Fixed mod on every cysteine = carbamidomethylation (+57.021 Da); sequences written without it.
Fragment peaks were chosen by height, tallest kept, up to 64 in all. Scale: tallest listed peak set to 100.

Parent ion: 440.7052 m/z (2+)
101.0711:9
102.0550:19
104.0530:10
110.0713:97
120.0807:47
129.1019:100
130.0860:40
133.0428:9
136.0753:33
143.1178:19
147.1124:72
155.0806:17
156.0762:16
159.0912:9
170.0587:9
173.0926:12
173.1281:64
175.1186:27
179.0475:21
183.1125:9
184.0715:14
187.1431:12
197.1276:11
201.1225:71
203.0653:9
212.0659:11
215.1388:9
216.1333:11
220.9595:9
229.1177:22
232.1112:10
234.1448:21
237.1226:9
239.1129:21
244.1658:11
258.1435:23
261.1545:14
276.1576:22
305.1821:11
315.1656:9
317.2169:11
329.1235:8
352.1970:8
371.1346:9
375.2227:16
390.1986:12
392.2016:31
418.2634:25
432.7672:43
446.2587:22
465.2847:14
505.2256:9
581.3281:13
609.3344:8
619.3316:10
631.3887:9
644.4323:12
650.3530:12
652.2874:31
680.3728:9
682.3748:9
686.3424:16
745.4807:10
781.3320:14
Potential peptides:
* VEFDEGGK 99%
Modified residues: none | Formula: C38H57N9O15 | Calculated monoisotopic mass: 879.3974 Da | Precursor error: -1.8 ppm | Bond coverage: 6 of 7 | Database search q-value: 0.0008 | Source protein: Guanosine nucleotide diphosphate dissociation inhibitor 2 (GDI2, O24653) | Precursor neutral mass: 879.396 Da | Order not fixed by the main ion series: none
Assignments: 102.0550: Imm-E; 120.0807: Imm-F; 129.1019: y1-H2O; 130.0860: y1-NH3; 147.1124: y1; 201.1225: a2; 229.1177: b2; 261.1545: y3; 390.1986: y4; 505.2256: y5; 652.2874: y6; 781.3320: y7

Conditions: The analysed material came from Arabidopsis thaliana. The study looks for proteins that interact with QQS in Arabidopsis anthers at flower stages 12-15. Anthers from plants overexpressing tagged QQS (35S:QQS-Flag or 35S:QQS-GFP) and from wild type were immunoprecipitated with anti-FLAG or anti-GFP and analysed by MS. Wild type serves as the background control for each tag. Conditions of this sample: material: anthers; time: flower stage 12-15; genotype: QQS overexpression (35S:QQS-Flag); extract: anti-FLAG immunoprecipitation. The peptides result from digestion with trypsin. Recorded with HCD fragmentation (instrument: LTQ).